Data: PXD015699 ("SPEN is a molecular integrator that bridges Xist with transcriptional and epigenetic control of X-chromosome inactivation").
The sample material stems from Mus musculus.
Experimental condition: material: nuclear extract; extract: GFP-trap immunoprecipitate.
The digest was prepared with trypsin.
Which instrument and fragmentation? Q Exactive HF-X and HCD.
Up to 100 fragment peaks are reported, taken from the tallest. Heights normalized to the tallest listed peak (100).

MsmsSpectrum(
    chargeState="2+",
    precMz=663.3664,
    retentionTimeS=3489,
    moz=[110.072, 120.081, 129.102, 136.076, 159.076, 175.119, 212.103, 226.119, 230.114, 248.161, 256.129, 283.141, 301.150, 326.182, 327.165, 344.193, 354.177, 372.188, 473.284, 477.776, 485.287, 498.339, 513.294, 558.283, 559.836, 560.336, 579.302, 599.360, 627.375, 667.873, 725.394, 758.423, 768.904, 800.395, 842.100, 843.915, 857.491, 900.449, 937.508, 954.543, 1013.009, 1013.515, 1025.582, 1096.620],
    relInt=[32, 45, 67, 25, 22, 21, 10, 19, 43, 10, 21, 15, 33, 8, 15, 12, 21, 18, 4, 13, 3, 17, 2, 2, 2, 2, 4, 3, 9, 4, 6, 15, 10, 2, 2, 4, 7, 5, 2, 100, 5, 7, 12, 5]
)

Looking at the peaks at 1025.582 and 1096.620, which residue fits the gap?
Here the gap is 71.038, a match for alanine (A) with its residue mass of 71.037.

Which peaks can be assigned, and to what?
ion	m/z
y1	175.12
y4	498.34
y6	758.42
y7	857.49
y8	954.54
y8^2	477.78
y9	1025.58
y9^2	513.29
y10	1096.62
b2	159.08
b3	230.11
b4	301.15
b5	372.19
b3-18	212.10
b4-18	283.14
b5-18	354.18
a5	344.19

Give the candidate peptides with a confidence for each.
TGAAAPVMEPILR
Conf.: 99%

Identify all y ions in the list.
y1, y4, y6, y7, y8, y9 and y10.

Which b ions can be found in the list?
b2, b3, b4 and b5.

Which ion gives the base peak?
The ion observed at m/z 954.543 is y8. It represents the last 8 residues (PVMEPILR), charge 1+.

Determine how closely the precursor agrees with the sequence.
Against the calculated m/z of 663.3659, the error is +0.7 ppm.